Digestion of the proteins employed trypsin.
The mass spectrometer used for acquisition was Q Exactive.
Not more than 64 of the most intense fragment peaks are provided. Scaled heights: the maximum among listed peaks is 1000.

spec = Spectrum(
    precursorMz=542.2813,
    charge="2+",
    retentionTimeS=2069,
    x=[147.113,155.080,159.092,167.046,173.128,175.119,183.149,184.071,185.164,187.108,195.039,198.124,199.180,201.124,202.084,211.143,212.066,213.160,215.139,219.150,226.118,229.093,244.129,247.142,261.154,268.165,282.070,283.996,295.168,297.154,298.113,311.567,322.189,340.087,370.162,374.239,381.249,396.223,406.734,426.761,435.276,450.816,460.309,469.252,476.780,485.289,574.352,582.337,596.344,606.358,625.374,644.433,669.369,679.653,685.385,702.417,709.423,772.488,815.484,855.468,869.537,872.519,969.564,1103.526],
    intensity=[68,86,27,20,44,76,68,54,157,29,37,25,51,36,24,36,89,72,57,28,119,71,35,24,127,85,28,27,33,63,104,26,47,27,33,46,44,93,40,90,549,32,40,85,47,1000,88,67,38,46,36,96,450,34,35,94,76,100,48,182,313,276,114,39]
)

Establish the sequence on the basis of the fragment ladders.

Precursor m/z 542.2813 at 2+ works out to 1082.548 Da neutral mass.

y series from the C-terminal end, starting value H2O + H+ (19.018):
y1 175.119: +156.101 = R
y2 322.189: +147.070 = F
y3 469.252: +147.063 = F
y4 582.337: +113.085 = L/I
y5 669.369: +87.032 = S
y? 855.468: +186.099 = possibly W, or S + V
How far from the last y ion to MH+? 228.09 = possibly M + P, or N + N

Partial sequence: [gap 228.09][gap 186.099]SLFFR. L = Leu or Ile.

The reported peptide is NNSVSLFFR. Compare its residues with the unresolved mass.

Gap 228.09 -> NN (228.086)
Gap 186.099 -> SV (186.100)
The peptide's calculated mass is 1082.551 Da.

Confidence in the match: 0.99
Fragment matches: 669.369: y5; 855.468: y7; 298.113: b3-H2O; 212.066: b2-NH3; 469.252: y3; 175.119: y1; 229.093: b2; 582.337: y4; 322.189: y2
Apparently also in the isolation window: VLPQALTLVK [z=2] - 147.113: y1; 213.160: b2; 460.309: y4; 644.433: y6; 772.488: y7; 869.537: y8